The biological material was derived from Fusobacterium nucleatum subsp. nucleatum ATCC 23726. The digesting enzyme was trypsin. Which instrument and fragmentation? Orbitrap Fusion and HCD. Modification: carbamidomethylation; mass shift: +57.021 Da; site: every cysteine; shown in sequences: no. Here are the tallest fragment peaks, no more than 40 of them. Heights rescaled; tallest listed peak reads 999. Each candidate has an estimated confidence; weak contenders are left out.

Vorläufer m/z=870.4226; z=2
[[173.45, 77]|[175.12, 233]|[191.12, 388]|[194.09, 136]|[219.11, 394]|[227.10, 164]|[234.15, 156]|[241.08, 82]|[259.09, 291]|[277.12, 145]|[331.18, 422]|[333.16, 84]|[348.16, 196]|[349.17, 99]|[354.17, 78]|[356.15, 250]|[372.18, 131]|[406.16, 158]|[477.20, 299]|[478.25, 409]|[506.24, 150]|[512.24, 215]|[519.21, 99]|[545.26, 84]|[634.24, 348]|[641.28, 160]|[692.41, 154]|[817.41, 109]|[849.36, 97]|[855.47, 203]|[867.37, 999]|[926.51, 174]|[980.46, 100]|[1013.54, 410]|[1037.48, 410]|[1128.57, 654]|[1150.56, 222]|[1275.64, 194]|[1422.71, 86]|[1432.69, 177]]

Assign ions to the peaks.
191.12: a_2; 219.11: b_2; 227.10: int PE; 234.15: y_2; 241.08: int EE-H2O; 259.09: int EE; 277.12: int FE; 348.16: b_3; 349.17: y_3; 354.17: int EEI-H2O; 356.15: int PEE; 372.18: int EEI; 406.16: int FEE; 477.20: b_4; 512.24: y_4; 519.21: int PEEY; 634.24: int PEEYD; 641.28: y_5; 849.36: y_7-H2O; 867.37: y_7; 980.46: y_8; 1037.48: y_9; 1150.56: y_10

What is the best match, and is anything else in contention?
  AFEEILGLPEEYDSK (0.99)

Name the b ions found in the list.
b2, b3 and b4.

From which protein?
Nitroreductase family protein (HMPREF0397_0979, D5RCP4), residues 131 to 145.

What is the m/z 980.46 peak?
The peak at m/z 980.46 comes from y_8, that is, the last 8 residues (LPEEYDSK), charge 1+.

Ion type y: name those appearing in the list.
y2, y3, y4, y5, y7, y8, y9 and y10.